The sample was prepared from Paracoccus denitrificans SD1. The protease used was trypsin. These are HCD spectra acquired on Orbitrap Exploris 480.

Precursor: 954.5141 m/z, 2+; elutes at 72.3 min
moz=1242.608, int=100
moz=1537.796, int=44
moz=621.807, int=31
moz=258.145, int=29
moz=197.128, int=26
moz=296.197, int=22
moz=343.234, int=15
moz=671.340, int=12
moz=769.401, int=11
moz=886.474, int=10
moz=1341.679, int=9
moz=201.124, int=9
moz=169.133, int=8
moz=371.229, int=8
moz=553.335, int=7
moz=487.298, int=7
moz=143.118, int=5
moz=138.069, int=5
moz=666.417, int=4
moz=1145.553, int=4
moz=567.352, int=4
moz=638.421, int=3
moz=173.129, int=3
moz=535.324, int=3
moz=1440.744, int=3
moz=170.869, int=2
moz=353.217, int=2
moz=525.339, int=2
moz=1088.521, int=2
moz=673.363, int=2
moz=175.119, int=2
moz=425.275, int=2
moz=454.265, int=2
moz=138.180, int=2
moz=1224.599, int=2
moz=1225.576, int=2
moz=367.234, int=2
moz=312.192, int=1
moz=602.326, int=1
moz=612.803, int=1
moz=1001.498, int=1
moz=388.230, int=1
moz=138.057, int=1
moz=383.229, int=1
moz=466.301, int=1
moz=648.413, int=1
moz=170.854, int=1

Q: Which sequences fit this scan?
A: SLGIPVVPGSDGGVADVAAAR, 99%

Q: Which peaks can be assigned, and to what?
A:
169.133,int. PV-CO
173.129,a2
175.119,y1
197.128,int. PV
201.124,b2
258.145,b3
296.197,int. PVV
343.234,a4
353.217,b4-H2O
367.234,int. GIPV
371.229,b4
388.230,y4
487.298,y5
567.352,b6
602.326,y6
612.803,y14-H2O++
621.807,y14++
638.421,a7
648.413,b7-H2O
666.417,b7
671.340,y15++
673.363,y7
769.401,y17++
886.474,y10
1001.498,y11
1145.553,y13
1224.599,y14-H2O
1225.576,y14-NH3
1242.608,y14
1341.679,y15
1440.744,y16
1537.796,y17

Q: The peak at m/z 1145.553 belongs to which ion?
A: That peak, m/z 1145.553, is y13: the last 13 residues (GSDGGVADVAAAR), charge 1+.